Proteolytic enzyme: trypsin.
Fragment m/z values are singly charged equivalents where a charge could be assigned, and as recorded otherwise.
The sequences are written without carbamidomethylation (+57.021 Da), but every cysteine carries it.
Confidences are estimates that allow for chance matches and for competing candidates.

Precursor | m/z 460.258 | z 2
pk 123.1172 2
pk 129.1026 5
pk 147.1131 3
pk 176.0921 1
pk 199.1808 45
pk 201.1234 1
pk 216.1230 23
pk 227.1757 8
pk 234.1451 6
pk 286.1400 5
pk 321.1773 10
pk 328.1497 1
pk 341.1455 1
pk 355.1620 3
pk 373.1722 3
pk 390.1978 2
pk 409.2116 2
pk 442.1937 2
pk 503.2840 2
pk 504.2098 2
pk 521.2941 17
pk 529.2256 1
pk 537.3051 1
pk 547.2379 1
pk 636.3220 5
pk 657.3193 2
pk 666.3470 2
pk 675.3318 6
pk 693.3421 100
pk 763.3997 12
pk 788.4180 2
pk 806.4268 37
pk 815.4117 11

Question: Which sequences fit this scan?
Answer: LLGDLSSSK (prob. 99%)

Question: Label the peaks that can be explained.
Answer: y1 147.1131, y2 234.1451, y3 321.1773, y5 521.2941, y6 636.3220, y7 693.3421, y8 806.4268, b2 227.1757, y1-H2O 129.1026, y4-H2O 390.1978, y5-H2O 503.2840, y7-H2O 675.3318, y8-H2O 788.4180, a2 199.1808, internal LS 201.1234, internal LGD 286.1400, internal GDLS 373.1722